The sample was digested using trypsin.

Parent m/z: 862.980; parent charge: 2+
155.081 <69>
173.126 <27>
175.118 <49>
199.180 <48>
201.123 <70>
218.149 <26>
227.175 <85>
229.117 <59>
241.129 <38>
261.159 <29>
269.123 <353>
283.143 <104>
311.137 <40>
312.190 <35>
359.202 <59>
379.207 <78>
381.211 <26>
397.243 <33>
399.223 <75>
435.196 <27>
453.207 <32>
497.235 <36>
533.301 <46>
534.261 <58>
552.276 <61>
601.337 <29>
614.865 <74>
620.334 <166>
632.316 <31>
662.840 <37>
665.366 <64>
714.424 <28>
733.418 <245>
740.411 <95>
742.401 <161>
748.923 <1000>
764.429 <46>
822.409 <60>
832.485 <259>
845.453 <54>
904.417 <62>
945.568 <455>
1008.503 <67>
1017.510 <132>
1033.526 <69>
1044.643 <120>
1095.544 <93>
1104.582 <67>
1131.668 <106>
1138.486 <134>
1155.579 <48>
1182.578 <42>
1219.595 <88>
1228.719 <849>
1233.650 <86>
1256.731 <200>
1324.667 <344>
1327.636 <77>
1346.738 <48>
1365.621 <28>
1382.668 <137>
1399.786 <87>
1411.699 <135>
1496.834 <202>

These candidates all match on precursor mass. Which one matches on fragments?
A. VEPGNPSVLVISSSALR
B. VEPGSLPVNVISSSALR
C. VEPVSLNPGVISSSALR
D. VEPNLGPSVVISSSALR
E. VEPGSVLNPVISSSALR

A
b and y ions matched in the spectrum: 15 for A, 9 for B, 9 for C, 9 for D and 9 for E.

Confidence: very high, 99%
Assignments: 175.118 (y1+); 533.301 (y5+); 620.334 (y6+); 733.418 (y7+); 832.485 (y8+); 945.568 (y9+); 1044.643 (y10+); 1131.668 (y11+); 1228.719 (y12+); 614.865 (y12++); 1399.786 (y14+); 1496.834 (y15+); 748.923 (y15++); 229.117 (b2+); 497.235 (b5+); 740.411 (y15-NH3++); 201.123 (a2+); 155.081 (int PG); 269.123 (int PGN); 397.243 (int PSVL); 453.207 (int PGNPS); 552.276 (int PGNPSV)
Likely also present: TPLSPAFSVTSQSPFR [z=2] - 312.190 (b3+); 399.223 (b4+); 822.409 (y7+); 1008.503 (y9+); 1155.579 (y10+)